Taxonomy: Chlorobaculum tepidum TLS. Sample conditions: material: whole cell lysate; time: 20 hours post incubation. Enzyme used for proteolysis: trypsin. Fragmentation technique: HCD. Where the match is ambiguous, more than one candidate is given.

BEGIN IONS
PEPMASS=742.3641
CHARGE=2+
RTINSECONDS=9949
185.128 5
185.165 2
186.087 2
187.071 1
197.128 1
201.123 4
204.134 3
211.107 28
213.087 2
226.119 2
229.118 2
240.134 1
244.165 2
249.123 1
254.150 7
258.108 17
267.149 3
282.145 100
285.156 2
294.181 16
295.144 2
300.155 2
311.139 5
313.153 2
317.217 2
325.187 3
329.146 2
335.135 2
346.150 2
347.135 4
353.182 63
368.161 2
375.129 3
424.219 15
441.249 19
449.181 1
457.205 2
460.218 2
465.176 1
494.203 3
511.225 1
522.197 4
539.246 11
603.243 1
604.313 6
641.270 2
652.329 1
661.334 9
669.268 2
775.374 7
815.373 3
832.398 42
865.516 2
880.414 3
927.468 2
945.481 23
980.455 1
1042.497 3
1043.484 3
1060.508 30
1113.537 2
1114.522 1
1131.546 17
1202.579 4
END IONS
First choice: LN[Ammonia-loss]AAADLGNGYFFK
Estimated probability: 75%
Peak labels: 187.071 is internal AD; 201.123 is internal DL-CO; 211.107 is b2; 229.118 is internal DL; 254.150 is a3; 258.108 is internal AAD; 267.149 is internal FF-CO; 282.145 is b3; 285.156 is internal LGN; 294.181 is y2; 295.144 is internal FF; 300.155 is internal ADL; 311.139 is internal YF; 325.187 is a4; 329.146 is internal AAAD; 335.135 is internal NGY; 353.182 is b4; 368.161 is internal GYF; 424.219 is b5; 441.249 is y3; 539.246 is b6; 604.313 is y4; 652.329 is b7; 661.334 is y5; 775.374 is y6; 815.373 is y7-NH3; 832.398 is y7; 880.414 is b10; 945.481 is y8; 1042.497 is y9-H2O; 1043.484 is b11; 1060.508 is y9; 1113.537 is y10-H2O; 1114.522 is y10-NH3; 1131.546 is y10; 1202.579 is y11